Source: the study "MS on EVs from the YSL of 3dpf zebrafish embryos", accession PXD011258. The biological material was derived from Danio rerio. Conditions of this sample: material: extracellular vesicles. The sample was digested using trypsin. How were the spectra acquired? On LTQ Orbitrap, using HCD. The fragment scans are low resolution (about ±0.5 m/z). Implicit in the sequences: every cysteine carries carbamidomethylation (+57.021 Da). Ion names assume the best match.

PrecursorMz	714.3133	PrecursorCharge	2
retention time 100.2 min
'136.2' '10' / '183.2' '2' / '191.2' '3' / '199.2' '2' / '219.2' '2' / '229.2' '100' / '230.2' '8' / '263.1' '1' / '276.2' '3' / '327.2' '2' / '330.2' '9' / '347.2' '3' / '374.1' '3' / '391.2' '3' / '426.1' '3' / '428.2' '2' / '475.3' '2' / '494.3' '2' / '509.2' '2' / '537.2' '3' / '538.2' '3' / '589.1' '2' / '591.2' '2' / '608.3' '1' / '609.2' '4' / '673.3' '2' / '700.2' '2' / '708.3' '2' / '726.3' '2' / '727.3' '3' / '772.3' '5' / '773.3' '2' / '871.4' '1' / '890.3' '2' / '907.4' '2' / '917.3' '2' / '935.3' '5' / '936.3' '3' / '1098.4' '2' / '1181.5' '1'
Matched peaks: y2 +PL 229.2, y3 +T 330.2, b3 +AFQ 347.2, b4 +M(+15.99) 494.3, b5 +D 609.2, b6 +Y 772.3, b7 +Y 935.3, b8 +Y 1098.4, b5-H2O 591.2, b9-H2O 1181.5, a2 191.2, a7 907.4, Y immonium 136.2, b6 13C 773.3, b7 13C 936.3
Likeliest peptide: AFQM(+15.99)DYYYTPL [0.99]
Monoisotopic mass: 1426.6115 Da | Intensity explained: 73% | Bonds covered: 7 of 10 | Measured neutral mass: 1426.612 Da | Peptide ends: one end was not made by the enzyme